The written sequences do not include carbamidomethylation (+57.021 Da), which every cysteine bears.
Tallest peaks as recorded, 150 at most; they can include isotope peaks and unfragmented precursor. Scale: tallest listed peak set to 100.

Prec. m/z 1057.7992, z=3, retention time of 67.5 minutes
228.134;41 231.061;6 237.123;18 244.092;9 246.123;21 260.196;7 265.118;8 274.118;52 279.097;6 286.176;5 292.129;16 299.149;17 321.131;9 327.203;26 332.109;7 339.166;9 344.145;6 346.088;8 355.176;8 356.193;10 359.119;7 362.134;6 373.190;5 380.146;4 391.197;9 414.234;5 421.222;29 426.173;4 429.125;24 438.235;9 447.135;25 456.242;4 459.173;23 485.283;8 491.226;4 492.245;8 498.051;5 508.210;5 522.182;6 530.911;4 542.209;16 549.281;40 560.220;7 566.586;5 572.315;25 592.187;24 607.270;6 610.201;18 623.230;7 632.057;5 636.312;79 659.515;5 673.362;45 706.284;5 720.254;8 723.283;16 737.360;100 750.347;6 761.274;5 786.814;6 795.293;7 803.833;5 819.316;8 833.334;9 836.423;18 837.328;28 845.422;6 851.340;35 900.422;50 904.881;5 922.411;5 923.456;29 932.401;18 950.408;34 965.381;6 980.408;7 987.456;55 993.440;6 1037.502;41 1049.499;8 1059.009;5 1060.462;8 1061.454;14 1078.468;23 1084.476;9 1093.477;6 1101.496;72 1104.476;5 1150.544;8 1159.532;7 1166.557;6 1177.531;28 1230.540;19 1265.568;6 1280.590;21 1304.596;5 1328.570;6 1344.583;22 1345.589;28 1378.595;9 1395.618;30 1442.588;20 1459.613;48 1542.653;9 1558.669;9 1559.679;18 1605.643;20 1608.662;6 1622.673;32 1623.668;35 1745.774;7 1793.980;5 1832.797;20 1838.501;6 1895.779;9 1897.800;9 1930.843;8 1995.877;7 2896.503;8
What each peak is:
| m/z | ion |
|---|---|
| 228.13 | internal-QV |
| 231.06 | internal-DD |
| 237.12 | internal-TY-CO |
| 244.09 | internal-NE |
| 246.12 | internal-SW-CO |
| 265.12 | internal-TY |
| 274.12 | internal-SW |
| 279.10 | internal-YD |
| 286.18 | internal-VVS |
| 292.13 | internal-YQ |
| 327.20 | internal-VQV |
| 332.11 | internal-DN(deam)T |
| 344.15 | b3 |
| 346.09 | internal-DDN(deam) |
| 356.19 | internal-QVQ |
| 359.12 | internal-DNE |
| 362.13 | internal-N(deam)TY-H2O |
| 380.15 | internal-N(deam)TY |
| 391.20 | internal-YQV |
| 414.23 | internal-QVVS |
| 421.22 | y3 |
| 447.14 | internal-DDN(deam)T |
| 459.17 | b4 |
| 485.28 | y4-CH4SO |
| 492.25 | internal-TYQV |
| 522.18 | internal-YDNE |
| 542.21 | b5-H2O |
| 549.28 | y4 |
| 560.22 | b5 |
| 572.32 | y5-CH4SO |
| 636.31 | y5 |
| 673.36 | y6-CH4SO |
| 723.28 | b6 |
| 737.36 | y6 |
| 833.33 | b7-H2O |
| 836.42 | y7-CH4SO |
| 851.34 | b7 |
| 900.42 | y7 |
| 904.88 | y14^2 |
| 922.41 | a8 |
| 923.46 | y8-CH4SO |
| 932.40 | b8-H2O |
| 950.41 | b8 |
| 987.46 | y8 |
| 1037.50 | y9-CH4SO |
| 1060.46 | b9-H2O |
| 1078.47 | b9 |
| 1084.48 | y9-NH3 |
| 1101.50 | y9 |
| 1159.53 | b10-H2O |
| 1177.53 | b10 |
| 1230.54 | y10 |
| 1280.59 | y11-CH4SO |
| 1344.58 | y11 |
| 1345.59 | y11 isotope |
| 1395.62 | y12-CH4SO |
| 1442.59 | y12-NH3 |
| 1459.61 | y12 |
| 1558.67 | y13-CH4SO |
| 1605.64 | y13-NH3 |
| 1622.67 | y13 |
| 1623.67 | y13 isotope |
| 1895.78 | y15 |
| 1930.84 | y16-CH4SO |
Match: IDDN(deam)TYQVQVVSWYDNENSYTSQM(ox)VR
Estimated probability: 0.99
Molecular formula: C136H199N35O51S
Calculated mass: 3170.3775 Da
Precursor error: -0.5 ppm
Matched intensity: 76%
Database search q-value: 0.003
Observed mass: 3170.376 Da
Residues whose order the peaks leave open: I1-D3, M24-R26

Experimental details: Protease used: trypsin. Recorded on Q Exactive HF.